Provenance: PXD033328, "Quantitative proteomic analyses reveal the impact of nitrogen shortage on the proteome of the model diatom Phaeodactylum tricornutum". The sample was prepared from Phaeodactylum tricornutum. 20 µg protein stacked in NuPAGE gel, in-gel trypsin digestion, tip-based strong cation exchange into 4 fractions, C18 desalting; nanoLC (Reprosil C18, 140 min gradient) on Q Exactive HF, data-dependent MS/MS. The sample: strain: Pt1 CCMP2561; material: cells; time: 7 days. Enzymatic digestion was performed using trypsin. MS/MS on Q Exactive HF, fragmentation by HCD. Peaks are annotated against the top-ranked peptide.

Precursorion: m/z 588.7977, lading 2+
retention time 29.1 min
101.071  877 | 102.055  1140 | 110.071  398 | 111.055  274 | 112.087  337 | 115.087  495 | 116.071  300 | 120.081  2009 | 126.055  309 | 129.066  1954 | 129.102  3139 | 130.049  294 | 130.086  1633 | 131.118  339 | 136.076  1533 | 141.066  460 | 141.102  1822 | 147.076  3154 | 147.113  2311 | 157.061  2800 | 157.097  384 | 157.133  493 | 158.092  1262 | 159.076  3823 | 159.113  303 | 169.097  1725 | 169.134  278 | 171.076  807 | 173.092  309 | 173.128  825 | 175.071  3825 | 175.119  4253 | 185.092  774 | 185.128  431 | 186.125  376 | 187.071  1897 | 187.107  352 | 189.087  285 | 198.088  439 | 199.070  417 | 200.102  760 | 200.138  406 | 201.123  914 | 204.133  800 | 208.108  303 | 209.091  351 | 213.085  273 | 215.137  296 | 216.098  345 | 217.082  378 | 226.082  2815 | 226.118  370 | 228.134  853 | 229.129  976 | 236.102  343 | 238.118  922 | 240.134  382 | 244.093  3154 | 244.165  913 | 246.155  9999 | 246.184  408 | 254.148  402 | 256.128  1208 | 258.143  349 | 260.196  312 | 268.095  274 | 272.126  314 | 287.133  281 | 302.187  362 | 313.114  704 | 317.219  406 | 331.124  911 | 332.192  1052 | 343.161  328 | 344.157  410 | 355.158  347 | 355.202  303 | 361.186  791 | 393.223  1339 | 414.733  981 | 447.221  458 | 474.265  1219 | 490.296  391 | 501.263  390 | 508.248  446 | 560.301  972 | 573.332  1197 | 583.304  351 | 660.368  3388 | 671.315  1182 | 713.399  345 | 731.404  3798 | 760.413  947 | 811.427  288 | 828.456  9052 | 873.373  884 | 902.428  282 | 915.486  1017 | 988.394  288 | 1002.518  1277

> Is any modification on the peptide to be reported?
No, none.

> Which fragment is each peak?
y1 175.119, y2 246.155, y3 361.186, y4 474.265, y5 573.332, y6 660.368, y7 731.404, y8 828.456, y8²⁺ 414.733, y9 915.486, y10 1002.518, b2 175.071, y1-NH3 158.092, y2-NH3 229.129, y3-NH3 344.157, y7-H2O 713.399, y8-NH3 811.427, b2-H2O 157.061, b3-H2O 244.093, b4-H2O 331.124, a2 147.076, internal AS-H2O 141.066, internal PA-CO 141.102, internal SP-CO 157.097, internal AS 159.076, internal SV-CO 159.113, internal PA 169.097, internal SP 185.092, internal DA 187.071, internal SV 187.107, internal SPA-H2O 238.118, internal ASV-H2O 240.134, internal SPA 256.128, internal ASV 258.143, internal SSP 272.126, internal SSPA 343.161, internal PASVLD 583.304, immonium R-NH3 112.087

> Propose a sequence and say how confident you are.
SSSSPASVLDAR 99%

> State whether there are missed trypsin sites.
No missed cleavages.

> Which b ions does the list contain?
b2.

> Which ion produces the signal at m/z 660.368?
For m/z 660.368, the assignment is y6: the last 6 residues (SVLDAR), charge 1+.